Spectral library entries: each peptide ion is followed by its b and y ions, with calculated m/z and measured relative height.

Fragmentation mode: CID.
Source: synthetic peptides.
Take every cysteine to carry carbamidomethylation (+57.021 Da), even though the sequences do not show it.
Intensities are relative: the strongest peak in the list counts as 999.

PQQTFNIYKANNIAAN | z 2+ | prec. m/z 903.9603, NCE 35
354.177	130	b3
388.219	10	y4
455.225	40	b4
502.262	40	y5
596.311	30	b10^2
602.293	110	b5
603.317	60	y11^2
616.305	20	y6
653.333	90	b11^2
676.852	10	y12^2
687.342	80	y7
710.354	110	b12^2
716.336	160	b6
727.375	20	y13^2
766.896	420	b13^2
791.405	40	y14^2
802.415	130	b14^2
815.437	190	y8
829.420	999	b7
837.934	500	b15^2
855.434	60	y15^2
978.500	260	y9
992.484	280	b8
1091.584	70	y10
1120.579	210	b9
1191.616	210	b10
1205.627	120	y11
1305.659	90	b11
1352.696	70	y12
1419.702	50	b12
1453.743	40	y13
1532.786	30	b13
1581.802	50	y14

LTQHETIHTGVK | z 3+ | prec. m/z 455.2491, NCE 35
147.113	77	y1
152.105	77	y3^2
215.139	307	b2
271.158	282	y5^2
303.203	102	y3
327.700	51	y6^2
355.677	51	b6^2
378.224	768	y7^2
404.250	384	y4
412.219	179	b7^2
480.257	51	b4
480.749	307	b8^2
511.275	948	y9^2
531.272	77	b9^2
541.309	512	y5
559.783	282	b10^2
575.304	768	y10^2
609.299	692	b5
625.828	999	y11^2
654.393	102	y6
710.347	154	b6
755.441	102	y7
823.431	128	b7
884.484	102	y8
1021.543	26	y9

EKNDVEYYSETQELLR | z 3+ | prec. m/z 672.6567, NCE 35
201.147	166	y3^2
244.111	92	b4^2
258.145	55	b2
288.203	444	y2
293.645	55	b5^2
358.167	111	b6^2
372.188	19	b3
380.222	148	y6^2
401.287	296	y3
439.698	130	b7^2
444.743	389	y7^2
487.215	74	b4
488.259	278	y8^2
521.230	240	b8^2
530.330	537	y4
564.746	222	b9^2
569.791	166	y9^2
586.283	370	b5
629.267	481	b10^2
651.322	574	y10^2
658.388	666	y5
679.791	55	b11^2
715.326	204	b6
715.844	333	y11^2
743.820	240	b12^2
759.436	740	y6
765.378	74	y12^2
808.342	389	b13^2
822.891	19	y13^2
864.884	462	b14^2
878.389	278	b7
879.913	74	y14^2
888.479	351	y7
921.426	999	b15^2
943.960	111	y15^2
975.511	592	y8
1041.452	166	b8
1128.484	92	b9
1138.574	92	y9
1257.527	148	b10
1358.575	37	b11

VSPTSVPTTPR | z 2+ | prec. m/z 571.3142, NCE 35
272.172	20	y2
373.219	10	y3
385.208	30	b4
472.240	30	b5
478.264	999	y9^2
521.780	40	y10^2
670.388	40	y6
757.420	40	y7
955.521	30	y9

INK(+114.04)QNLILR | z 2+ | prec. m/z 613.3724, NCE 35
175.119	40	y1
228.134	50	b2
288.203	340	y2
356.690	30	b5^2
401.287	410	y3
413.233	20	b6^2
469.775	10	b7^2
470.272	240	b3
499.809	889	y7^2
514.371	160	y4
526.317	10	b8^2
556.830	999	y8^2
598.331	130	b4
628.414	370	y5
712.374	70	b5
756.473	539	y6
825.458	170	b6
938.542	200	b7
998.611	230	y7
1051.626	160	b8
1112.653	10	y8

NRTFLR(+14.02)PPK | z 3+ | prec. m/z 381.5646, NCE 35
147.113	20	y1
244.166	10	y2
271.151	20	b2
312.713	20	y5^2
341.218	110	y3
372.199	100	b3
401.738	999	b6^2
436.771	10	y7^2
450.264	500	b7^2
498.791	140	b8^2
511.335	70	y4
514.822	20	y8^2
519.267	120	b4
624.419	30	y5
632.352	30	b5